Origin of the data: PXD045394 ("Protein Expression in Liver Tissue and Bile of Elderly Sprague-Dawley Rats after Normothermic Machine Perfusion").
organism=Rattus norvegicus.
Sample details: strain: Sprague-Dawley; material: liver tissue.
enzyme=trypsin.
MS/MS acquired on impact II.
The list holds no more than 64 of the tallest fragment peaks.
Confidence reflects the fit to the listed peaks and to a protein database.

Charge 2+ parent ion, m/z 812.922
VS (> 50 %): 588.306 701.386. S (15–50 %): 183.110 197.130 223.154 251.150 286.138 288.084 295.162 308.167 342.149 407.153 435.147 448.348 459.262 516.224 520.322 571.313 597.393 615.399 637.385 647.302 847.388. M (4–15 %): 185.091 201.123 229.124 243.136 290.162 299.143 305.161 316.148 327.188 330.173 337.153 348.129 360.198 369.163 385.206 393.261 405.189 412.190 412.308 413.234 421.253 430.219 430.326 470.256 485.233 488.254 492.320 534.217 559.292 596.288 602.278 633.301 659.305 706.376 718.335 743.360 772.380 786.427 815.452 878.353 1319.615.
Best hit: DGDFVLAESVAILLY (high)
Modified residues: none; Chemical formula: C76H117N15O24; Theoretical neutral mass: 1623.8396 Da; Matched intensity: 15%; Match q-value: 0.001; Neutral mass: 1623.829 Da; Termini: one end was not made by the enzyme; Residues whose order the peaks leave open: D1-D3, S9-L13, L14-Y15
Peak assignments: 288.084 is b3, 295.162 is y2, 407.153 is a4, 435.147 is b4, 534.217 is b5, 647.302 is b6, 718.335 is b7, 847.388 is b8